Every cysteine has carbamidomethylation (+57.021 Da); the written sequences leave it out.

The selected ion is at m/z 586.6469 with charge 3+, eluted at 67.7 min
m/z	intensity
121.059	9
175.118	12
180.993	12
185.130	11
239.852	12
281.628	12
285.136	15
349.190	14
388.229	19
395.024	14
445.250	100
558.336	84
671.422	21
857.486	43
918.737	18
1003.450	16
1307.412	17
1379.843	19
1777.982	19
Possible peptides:
* SMDQAALALGEIIGAAAR | 90%
Chemical formula: C74H128N22O25S; Theoretical neutral mass: 1756.9142 Da; Mass error: +2.7 ppm; Intensity explained: 62%; Backbone bonds with an ion: 6 of 17; Protein: Transketolase, C-terminal domain protein (HMP0721_0061, E6MDH9); Location: 82-99; Order not fixed by the main ion series: S1-L9, G10-E11
Fragment annotation:
- y1, 175.12
- int AL, 185.13
- y4, 388.23
- y5, 445.25
- y6, 558.34
- y7, 671.42
- y9, 857.49

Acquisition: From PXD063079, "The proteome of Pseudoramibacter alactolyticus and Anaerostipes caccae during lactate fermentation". The study covers Anaerostipes caccae and Pseudoramibacter alactolyticus. Proteomics of the chain-elongating bacteria Pseudoramibacter alactolyticus and Anaerostipes caccae grown on lactate with added acetate. For P. alactolyticus, the effect of leaving out acetate on the soluble proteome was also tested by comparing cultures grown on lactate with and without acetate. Experimental condition: material: cells; time: mid-exponential phase. Enzyme used for proteolysis: trypsin. Fragmentation: HCD; instrument: Q Exactive.